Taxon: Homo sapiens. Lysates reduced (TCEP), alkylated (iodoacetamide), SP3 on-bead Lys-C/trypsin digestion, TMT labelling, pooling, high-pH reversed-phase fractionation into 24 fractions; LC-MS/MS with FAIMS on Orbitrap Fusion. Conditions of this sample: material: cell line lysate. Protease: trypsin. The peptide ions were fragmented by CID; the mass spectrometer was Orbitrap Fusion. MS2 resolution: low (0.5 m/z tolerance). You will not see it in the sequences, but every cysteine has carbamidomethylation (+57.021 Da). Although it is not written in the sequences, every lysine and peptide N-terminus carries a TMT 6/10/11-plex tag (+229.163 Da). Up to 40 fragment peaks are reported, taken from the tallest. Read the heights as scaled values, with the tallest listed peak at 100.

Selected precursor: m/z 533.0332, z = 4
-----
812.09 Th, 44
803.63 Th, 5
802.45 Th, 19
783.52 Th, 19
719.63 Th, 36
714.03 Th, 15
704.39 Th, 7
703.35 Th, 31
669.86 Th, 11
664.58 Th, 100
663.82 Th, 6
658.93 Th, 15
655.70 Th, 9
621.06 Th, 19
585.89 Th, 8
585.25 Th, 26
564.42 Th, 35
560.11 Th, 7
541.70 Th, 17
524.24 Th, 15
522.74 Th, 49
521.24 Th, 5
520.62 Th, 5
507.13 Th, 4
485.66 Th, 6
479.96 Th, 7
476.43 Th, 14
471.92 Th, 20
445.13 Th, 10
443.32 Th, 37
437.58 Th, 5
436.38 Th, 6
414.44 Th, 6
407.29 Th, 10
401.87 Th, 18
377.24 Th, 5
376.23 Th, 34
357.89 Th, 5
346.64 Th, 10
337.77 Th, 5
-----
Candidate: none found
Measured neutral mass: 2128.104 Da